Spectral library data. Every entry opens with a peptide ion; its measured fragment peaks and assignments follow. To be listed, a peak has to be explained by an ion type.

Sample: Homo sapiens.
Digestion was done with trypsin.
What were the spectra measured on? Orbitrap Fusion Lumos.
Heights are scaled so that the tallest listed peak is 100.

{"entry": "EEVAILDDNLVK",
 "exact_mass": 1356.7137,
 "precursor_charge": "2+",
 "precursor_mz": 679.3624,
 "peaks": [[129.101,20,"y1-H2O"],[147.112,19,"y1"],[231.097,45,"a2"],[241.081,37,"b2-H2O"],[259.092,87,"b2"],[300.155,23,"internal EVA"],[340.150,69,"b3-H2O"],[358.160,28,"b3"],[411.188,34,"b4-H2O"],[429.198,20,"b4"],[458.188,23,"internal LDDN"],[473.308,15,"y4"],[588.335,22,"y5"],[703.362,40,"y6"],[816.445,100,"y7"],[929.527,50,"y8"],[1000.567,75,"y9"],[1099.629,23,"y10"]]}
Confidence: 99%

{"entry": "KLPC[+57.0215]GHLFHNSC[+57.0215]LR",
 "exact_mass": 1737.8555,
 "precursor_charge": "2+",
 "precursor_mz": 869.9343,
 "peaks": [[175.118,11,"y1"],[258.092,9,"internal PC[+57.0215]"],[315.111,5,"internal PC[+57.0215]G"],[452.171,9,"internal PC[+57.0215]GH"],[535.266,5,"y4"],[537.264,10,"b9-NH3 2+"],[565.256,11,"internal PC[+57.0215]GHL"],[592.295,5,"y9 2+"],[620.801,9,"y10 2+"],[649.306,13,"y5"],[700.821,9,"y11 2+"],[712.323,6,"internal PC[+57.0215]GHLF"],[740.339,6,"y12-H2O 2+"],[740.832,6,"y12-NH3 2+"],[741.339,10,"y12-NH3 2+ M+1"],[749.344,97,"y12 2+"],[749.846,100,"y12 2+ M+1"],[786.365,23,"y6"],[805.882,9,"y13 2+"],[861.412,4,"precursor-NH3 2+"],[933.435,33,"y7"],[1046.518,24,"y8"],[1183.574,9,"y9"],[1240.597,13,"y10"],[1400.632,7,"y11"],[1497.677,18,"y12"]]}
Confidence: 99%

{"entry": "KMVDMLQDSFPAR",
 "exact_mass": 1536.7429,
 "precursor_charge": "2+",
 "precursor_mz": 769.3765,
 "peaks": [[175.117,15,"y1"],[242.131,5,"b2-H2O"],[243.114,7,"b2-NH3"],[260.141,12,"b2"],[326.181,18,"y3-NH3"],[341.199,13,"b3-H2O"],[343.207,27,"y3"],[346.141,13,"internal MVD"],[359.210,20,"b3"],[474.236,18,"b4"],[490.275,10,"y4"],[577.307,62,"y5"],[605.278,10,"b5"],[692.334,26,"y6"],[718.359,11,"b6"],[760.372,7,"precursor-H2O 2+"],[803.368,8,"y7-NH3"],[820.393,57,"y7"],[846.419,5,"b7"],[933.477,56,"y8"],[961.447,9,"b8"],[1064.517,68,"y9"],[1179.542,90,"y10"],[1278.613,100,"y11"],[1409.653,63,"y12"]]}
Confidence: 99%